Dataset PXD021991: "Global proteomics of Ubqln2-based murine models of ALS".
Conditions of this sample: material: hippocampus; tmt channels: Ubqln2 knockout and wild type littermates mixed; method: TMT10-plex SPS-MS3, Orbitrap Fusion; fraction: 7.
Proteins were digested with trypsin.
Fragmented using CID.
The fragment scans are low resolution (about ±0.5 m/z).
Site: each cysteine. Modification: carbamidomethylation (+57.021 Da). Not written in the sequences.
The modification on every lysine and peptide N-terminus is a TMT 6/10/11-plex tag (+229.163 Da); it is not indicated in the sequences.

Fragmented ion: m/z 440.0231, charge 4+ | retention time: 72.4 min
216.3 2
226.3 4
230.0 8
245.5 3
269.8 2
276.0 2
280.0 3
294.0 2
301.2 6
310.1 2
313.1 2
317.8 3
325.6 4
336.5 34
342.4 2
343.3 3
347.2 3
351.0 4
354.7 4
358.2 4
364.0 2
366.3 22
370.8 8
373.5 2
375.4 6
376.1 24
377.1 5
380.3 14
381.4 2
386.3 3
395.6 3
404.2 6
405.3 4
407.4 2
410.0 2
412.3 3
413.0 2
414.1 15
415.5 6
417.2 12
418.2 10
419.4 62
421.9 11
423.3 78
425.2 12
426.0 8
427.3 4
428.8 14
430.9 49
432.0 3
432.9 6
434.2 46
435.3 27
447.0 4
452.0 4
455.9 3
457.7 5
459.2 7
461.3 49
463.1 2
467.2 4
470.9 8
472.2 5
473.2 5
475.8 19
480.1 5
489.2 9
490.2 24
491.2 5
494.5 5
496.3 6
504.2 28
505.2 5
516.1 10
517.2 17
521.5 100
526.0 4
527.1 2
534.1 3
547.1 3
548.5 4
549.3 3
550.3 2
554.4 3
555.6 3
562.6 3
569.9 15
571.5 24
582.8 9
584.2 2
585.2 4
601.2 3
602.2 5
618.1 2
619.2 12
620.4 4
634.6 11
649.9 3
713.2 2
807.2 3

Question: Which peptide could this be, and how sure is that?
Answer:
#1 KLHIGMENK (98%)

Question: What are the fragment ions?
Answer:
| m/z | ion |
|---|---|
| 336.5 | b5^3 |
| 376.1 | y1 |
| 377.1 | y1 isotope |
| 380.3 | b6^3 |
| 419.4 | b3^2 |
| 423.3 | b7^3 |
| 461.3 | y6^2 or b8^3 |
| 475.8 | b4^2 |
| 490.2 | y2 |
| 491.2 | y2 isotope |
| 504.2 | b5^2 |
| 569.9 | b6^2 |
| 619.2 | y3 |
| 620.4 | y3 isotope |
| 634.6 | b7^2 |
| 807.2 | y5 |

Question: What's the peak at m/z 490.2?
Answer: For m/z 490.2, the assignment is y2: the last 2 residues (NK), charge 1+.

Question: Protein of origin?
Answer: Unconventional myosin-Va (MYO5A, Q9Y4I1, Homo sapiens), residues 920 to 928 (other genes whose proteins hold it: 1).

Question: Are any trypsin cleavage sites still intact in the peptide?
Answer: Missed sites: 1, after K1.